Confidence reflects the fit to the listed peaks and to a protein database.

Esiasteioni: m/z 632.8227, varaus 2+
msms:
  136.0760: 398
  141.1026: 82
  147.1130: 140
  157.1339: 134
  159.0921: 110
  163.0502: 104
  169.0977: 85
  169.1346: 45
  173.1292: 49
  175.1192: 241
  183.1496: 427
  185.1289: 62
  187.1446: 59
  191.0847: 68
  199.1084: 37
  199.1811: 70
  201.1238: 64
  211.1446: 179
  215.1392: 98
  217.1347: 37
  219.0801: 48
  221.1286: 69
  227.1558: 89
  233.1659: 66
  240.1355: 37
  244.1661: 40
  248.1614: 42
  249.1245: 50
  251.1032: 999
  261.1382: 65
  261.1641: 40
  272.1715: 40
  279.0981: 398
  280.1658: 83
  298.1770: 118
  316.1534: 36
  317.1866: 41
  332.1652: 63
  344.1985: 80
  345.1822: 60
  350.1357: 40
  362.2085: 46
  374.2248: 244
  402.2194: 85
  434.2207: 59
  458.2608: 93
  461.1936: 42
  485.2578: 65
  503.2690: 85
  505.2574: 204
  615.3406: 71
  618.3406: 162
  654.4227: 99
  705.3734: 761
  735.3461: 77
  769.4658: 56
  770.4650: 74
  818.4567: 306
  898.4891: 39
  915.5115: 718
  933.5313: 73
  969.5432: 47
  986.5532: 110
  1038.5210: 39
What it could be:
* DYAPLSIAC(cam)VR, almost certain, 99%
Theoretical neutral mass: 1263.6282 Da
Precursor error: +2.1 ppm
Observed mass: 1263.631 Da
Annotation: 136.0760 immonium Y, 141.1026 int. AP-CO, 157.1339 int. IA-CO, 169.0977 int. AP, 173.1292 int. LS-CO, 175.1192 y1, 183.1496 int. PL-CO, 185.1289 int. IA, 201.1238 int. LS, 211.1446 int. PL, 251.1032 a2, 279.0981 b2, 280.1658 int. PLS-H2O, 298.1770 int. PLS, 350.1357 b3, 434.2207 y3, 458.2608 y8++, 505.2574 y4, 618.3406 y5, 705.3734 y6, 818.4567 y7, 898.4891 y8-NH3, 915.5115 y8, 986.5532 y9

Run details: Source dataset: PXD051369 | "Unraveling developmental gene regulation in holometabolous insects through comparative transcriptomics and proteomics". This one is from Bombyx mori. The sample: material: whole animal; time: pupa, day 3 post-pupation; stage: pupa. Digestion was done with trypsin. The fragmentation method was HCD, and the measurements were made on Orbitrap Exploris 480.